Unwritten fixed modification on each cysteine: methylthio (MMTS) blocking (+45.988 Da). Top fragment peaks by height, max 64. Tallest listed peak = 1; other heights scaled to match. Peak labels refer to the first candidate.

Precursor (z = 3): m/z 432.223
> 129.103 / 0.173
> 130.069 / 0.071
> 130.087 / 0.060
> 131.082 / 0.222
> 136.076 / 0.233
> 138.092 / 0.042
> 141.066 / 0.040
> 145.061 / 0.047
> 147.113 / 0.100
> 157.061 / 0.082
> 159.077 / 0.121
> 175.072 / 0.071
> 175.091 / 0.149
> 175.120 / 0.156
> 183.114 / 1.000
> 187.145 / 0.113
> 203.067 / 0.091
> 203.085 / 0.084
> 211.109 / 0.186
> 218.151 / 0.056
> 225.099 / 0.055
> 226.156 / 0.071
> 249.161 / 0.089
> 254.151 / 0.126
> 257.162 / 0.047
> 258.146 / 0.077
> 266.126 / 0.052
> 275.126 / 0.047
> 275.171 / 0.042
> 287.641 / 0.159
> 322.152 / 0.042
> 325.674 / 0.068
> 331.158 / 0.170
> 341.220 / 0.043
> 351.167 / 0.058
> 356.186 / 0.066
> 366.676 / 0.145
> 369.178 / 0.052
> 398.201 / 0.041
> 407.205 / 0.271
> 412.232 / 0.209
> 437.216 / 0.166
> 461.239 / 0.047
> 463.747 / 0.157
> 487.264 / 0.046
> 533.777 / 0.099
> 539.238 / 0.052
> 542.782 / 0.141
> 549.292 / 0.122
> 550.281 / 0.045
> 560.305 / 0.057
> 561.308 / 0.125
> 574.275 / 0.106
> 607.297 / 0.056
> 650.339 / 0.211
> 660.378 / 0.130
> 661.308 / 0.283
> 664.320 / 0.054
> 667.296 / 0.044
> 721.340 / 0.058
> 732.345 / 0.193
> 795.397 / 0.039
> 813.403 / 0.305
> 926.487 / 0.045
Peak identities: {"183.114": "a2", "813.403": "y6", "407.205": "y6(2+)", "136.076": "immonium Y", "131.082": "GT-CO internal", "650.339": "y5", "412.232": "y3", "211.109": "b2", "129.103": "y1-H2O", "463.747": "y7(2+)", "542.782": "y9(2+)", "549.292": "y4", "159.077": "GT internal", "147.113": "y1", "533.777": "y9-H2O(2+)", "258.146": "y2-NH3", "325.674": "y5(2+)", "130.087": "y1-NH3", "351.167": "b4-H2O", "369.178": "b4", "266.126": "HQ internal", "539.238": "YTHH internal", "275.126": "HH internal", "257.162": "y2-H2O", "926.487": "y7", "275.171": "y2", "138.092": "y2(2+)", "398.201": "y6-H2O(2+)", "141.066": "GT-H2O internal", "795.397": "y6-H2O"}
Assignment: (pyro)-EVGTIYTHHQK
Conf.: 70%
Next best: anything else (confidence 30%)
Observed mass: 1293.647 Da

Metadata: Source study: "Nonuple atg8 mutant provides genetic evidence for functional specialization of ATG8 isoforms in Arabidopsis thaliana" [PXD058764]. Origin (species): Arabidopsis thaliana. Recorded for this sample: strain: Col-0; material: seedlings, 7-day-old; extract: streptavidin pull-down of biotinylated proteins, on-bead trypsin digest. Protease used: trypsin. MS2 spectra: HCD, acquired on Orbitrap Exploris 480.